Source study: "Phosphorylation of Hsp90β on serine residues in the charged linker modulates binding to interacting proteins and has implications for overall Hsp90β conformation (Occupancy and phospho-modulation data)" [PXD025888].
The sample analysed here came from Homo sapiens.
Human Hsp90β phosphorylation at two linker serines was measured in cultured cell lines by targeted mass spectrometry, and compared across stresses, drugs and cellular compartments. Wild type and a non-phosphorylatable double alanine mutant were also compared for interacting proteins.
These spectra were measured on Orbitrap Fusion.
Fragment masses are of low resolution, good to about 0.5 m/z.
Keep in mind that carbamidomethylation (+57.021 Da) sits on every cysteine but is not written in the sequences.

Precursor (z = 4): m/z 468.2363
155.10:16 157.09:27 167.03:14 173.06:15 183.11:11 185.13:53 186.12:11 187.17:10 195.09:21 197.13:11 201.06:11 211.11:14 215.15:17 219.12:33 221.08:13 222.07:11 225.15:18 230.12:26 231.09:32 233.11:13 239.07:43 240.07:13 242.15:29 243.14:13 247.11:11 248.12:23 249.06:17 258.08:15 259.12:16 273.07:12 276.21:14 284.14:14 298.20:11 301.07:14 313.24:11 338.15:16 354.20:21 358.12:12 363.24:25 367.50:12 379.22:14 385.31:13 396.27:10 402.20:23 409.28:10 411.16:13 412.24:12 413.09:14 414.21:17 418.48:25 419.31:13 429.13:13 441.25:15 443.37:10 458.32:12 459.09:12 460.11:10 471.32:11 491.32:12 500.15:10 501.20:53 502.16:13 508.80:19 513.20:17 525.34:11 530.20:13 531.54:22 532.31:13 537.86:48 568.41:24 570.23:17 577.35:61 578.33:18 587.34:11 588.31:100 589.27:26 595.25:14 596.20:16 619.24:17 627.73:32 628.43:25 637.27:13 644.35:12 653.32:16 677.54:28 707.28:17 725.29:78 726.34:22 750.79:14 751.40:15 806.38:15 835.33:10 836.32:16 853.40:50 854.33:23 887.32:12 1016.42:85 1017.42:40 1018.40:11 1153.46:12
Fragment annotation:
- y1, 185.13
- y2, 313.24
- y3, 414.21
- y4, 501.20
- y5, 588.31
- y6, 725.29
- y7, 853.40
- y8, 1016.42
- y8²⁺, 508.80
- y9, 1153.46
- y9²⁺, 577.35
- y10²⁺, 627.73
- y11²⁺, 677.54
- y12²⁺, 750.79
- b3, 242.15
- y1-H2O, 167.03
- y5-H2O, 570.23
- y6-H2O, 707.28
- y4 iso1, 502.16
- y5 iso1, 589.27
- y6 iso1, 726.34
Best match: GAIQFVTHYQHSSTQR(+10.01) (near certain, 99%)
PTMs: a heavy SILAC label on R16
Monoisotopic mass: 1868.9157 Da
Error: +0.2 ppm
Intensity explained: 37%
Cleavages seen: 13 of 15
Protein match: Protein transport protein Sec23B (SEC23B, Q15437)
Taxon: Homo sapiens
Observed mass: 1868.916 Da
Residues the ladder does not order: G1-I3